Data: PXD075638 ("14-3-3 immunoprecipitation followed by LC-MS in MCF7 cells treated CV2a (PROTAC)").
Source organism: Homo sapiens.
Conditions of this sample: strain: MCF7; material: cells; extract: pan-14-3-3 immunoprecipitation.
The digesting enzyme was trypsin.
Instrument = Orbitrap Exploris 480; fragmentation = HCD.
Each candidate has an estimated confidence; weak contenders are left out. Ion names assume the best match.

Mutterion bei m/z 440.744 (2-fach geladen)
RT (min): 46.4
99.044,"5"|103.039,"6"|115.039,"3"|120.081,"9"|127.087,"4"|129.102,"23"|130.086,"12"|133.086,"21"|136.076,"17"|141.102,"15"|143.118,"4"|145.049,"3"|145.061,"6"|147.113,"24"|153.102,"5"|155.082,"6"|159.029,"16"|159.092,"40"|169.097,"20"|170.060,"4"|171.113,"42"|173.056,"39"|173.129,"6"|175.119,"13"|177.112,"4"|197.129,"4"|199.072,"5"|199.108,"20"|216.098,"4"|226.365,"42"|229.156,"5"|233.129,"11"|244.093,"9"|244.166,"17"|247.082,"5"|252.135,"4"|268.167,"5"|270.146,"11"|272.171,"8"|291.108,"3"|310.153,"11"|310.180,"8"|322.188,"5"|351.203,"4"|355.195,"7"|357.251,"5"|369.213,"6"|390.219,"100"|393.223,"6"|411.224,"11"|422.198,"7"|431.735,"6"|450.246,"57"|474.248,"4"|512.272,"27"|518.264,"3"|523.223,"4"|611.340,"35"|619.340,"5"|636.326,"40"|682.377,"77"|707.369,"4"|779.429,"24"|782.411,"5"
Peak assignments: y(1) +K at 147.11, y(2) +Y at 310.18, y(3) +T at 411.22, y(4) +T at 512.27, y(5) +V at 611.34, y(6) +A at 682.38, y(7) +P at 779.43, y(7)^2+ at 390.22, b(2) +TP at 199.11, b(3) +A at 270.15, b(4) +V at 369.21, y(1)-H2O at 129.10, y(1)-NH3 at 130.09, b(3)-H2O at 252.14, b(4)-H2O at 351.20, a(2) at 171.11, prec-H2O^2+ at 431.74, internal PA-CO at 141.10, internal PA at 169.10, internal PAV at 268.17, Y immonium at 136.08
Proposed sequence: TPAVTTYK
Match confidence: confident, 99%
Lower-ranked matches: none found
Calculated mass: 879.4702 Da | Share of listed intensity explained: 51% | Bond coverage: 7 of 7 | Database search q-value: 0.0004 | Termini: one end was not made by the enzyme